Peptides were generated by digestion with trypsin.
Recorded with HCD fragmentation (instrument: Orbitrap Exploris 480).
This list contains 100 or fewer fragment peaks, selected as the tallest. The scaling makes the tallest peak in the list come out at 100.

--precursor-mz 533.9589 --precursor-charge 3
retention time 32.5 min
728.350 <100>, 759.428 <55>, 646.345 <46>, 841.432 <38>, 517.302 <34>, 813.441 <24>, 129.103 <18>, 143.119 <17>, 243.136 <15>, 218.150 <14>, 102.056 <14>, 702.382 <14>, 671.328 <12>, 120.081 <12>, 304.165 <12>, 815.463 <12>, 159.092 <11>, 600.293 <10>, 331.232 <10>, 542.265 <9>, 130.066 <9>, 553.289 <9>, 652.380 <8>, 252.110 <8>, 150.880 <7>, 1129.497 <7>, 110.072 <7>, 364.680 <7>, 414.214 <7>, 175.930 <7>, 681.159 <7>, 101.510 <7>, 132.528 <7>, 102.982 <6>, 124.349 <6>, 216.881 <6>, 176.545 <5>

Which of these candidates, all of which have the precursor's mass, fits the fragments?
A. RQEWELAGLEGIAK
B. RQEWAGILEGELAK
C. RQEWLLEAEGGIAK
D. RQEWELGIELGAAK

Chosen: B (RQEWAGILEGELAK). How many b and y ions match? 5 for A, 11 for B, 4 for C and 3 for D.

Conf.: 99%
Peak assignments: 218.150 y2 | 331.232 y3 | 517.302 y5 | 646.345 y6 | 759.428 y7 | 414.214 b3 | 600.293 b4 | 671.328 b5 | 728.350 b6 | 364.680 b6++ | 841.432 b7 | 129.103 y1-H2O | 813.441 a7 | 243.136 internal LE | 102.056 imm(E) | 159.092 imm(W)